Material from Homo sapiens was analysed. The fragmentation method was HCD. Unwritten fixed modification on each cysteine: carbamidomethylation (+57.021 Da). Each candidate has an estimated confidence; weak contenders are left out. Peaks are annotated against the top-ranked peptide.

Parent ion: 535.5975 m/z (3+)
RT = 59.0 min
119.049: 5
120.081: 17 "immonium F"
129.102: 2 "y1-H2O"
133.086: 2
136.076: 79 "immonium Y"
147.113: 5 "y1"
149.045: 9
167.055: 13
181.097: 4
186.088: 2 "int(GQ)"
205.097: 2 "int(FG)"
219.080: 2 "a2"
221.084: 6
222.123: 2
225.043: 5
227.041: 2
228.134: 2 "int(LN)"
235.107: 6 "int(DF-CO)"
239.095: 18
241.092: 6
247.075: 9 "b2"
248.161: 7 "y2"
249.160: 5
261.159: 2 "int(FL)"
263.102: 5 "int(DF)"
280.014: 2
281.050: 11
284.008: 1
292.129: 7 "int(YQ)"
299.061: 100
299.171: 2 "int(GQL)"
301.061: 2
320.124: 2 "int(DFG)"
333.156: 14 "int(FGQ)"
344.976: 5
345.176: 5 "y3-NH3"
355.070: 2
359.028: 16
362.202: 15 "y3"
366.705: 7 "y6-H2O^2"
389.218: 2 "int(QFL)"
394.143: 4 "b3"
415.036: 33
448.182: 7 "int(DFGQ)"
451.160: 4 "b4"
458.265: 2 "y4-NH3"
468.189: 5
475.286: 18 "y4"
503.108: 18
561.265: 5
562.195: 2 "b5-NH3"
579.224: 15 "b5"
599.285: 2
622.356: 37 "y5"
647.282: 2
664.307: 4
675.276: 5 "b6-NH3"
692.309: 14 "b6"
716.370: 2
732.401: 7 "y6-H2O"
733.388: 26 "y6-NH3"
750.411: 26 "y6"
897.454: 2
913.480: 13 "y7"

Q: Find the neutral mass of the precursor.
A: Multiplying (m/z − 1.00728) by 3 gives a neutral mass of 1603.771 Da.

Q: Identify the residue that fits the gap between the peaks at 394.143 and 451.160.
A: Subtraction gives 57.017, which matches the residue mass of glycine (G) (57.021).

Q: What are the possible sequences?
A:
1) MDFGQLYQFLNTK (almost certain)

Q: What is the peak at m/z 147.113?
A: m/z 147.113, ion y1, the last residue (K), charge 1+.

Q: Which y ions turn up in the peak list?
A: y1, y2, y3, y4, y5, y6 and y7.

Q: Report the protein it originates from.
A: RWD domain-containing protein 2B (RWDD2B, P57060), residues 292 to 304.